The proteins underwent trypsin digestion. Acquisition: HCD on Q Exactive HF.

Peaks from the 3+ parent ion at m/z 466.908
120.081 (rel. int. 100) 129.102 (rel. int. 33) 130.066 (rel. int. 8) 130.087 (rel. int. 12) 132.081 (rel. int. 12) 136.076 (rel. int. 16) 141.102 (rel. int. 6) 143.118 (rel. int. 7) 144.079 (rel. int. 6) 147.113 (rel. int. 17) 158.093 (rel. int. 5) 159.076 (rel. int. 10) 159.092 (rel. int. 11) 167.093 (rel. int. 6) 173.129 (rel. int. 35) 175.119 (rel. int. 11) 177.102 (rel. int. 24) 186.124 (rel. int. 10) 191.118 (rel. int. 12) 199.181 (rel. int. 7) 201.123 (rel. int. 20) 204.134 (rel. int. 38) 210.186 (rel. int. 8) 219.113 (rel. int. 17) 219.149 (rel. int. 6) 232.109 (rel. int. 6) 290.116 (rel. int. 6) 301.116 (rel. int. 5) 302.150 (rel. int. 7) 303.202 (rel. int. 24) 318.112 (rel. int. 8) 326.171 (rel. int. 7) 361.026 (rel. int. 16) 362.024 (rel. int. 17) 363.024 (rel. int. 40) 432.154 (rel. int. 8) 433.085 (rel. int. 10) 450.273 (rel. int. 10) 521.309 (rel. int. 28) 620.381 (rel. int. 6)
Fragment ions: 147.11 = y1 | 204.13 = y2 | 303.20 = y3 | 450.27 = y4 | 521.31 = y5 | 620.38 = y6 | 201.12 = b2 | 129.10 = y1-H2O | 130.09 = y1-NH3 | 186.12 = y2-H2O | 173.13 = a2 | 191.12 = internal AF-CO | 219.11 = internal AF | 290.12 = internal ME(cam)-CO | 301.12 = internal E(cam)N | 318.11 = internal ME(cam) | 432.15 = internal ME(cam)N | 120.08 = immonium F
Match: TVME(cam)NFVAFVGK
Conf.: 0.50
Close rivals: (cam)-TVMENFVAFVGK (confidence 0.15)